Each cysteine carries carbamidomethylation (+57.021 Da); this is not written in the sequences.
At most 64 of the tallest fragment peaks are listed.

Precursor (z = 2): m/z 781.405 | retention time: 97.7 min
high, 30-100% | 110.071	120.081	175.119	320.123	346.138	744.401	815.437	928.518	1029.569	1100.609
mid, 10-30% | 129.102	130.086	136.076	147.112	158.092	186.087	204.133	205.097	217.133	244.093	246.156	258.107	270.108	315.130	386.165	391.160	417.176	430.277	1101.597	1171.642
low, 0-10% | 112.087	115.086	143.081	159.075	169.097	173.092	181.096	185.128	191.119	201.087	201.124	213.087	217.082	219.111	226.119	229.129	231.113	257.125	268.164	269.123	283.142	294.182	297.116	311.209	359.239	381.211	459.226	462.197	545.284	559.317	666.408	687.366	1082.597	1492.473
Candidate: FGDAAATLAGQEAIAR (0.99)
Chemical formula: C67H108N20O23 | Calculated monoisotopic mass: 1560.7896 Da | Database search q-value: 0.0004 | Protein: Trichohyalin-plectin-homology domain-containing protein (CHLRE_02g073500v5, A0A2K3DZY8) | Residues: 73-88 | Order not fixed by the main ion series: F1-G2, G10-Q11
Fragment ions: 112.087 is imm R-17, 115.086 is AA-28 internal, 120.081 is imm F, 143.081 is AA internal, 158.092 is y1-17, 173.092 is AT internal, 175.119 is y1, 185.128 is LA internal, 186.087 is GQ internal, 201.087 is EA internal, 205.097 is b2, 229.129 is y2-17, 244.093 is GDA internal, 246.156 is y2, 257.125 is AGQ internal, 258.107 is QE internal, 297.116 is GQE-18 internal, 315.130 is GQE internal, 320.123 is b3, 359.239 is y3, 386.165 is AGQE internal, 391.160 is b4, 430.277 is y4, 462.197 is b5, 559.317 is y5, 744.401 is y7, 815.437 is y8, 928.518 is y9, 1029.569 is y10, 1082.597 is y11-18, 1100.609 is y11, 1171.642 is y12

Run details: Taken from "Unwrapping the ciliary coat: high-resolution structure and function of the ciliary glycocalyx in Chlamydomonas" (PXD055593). The specimen is from Chlamydomonas reinhardtii. Sample conditions: strain: M32; genotype: wild type; material: isolated cilia. Proteolysis was carried out with trypsin. Fragmentation by HCD; spectra measured on Q Exactive HF.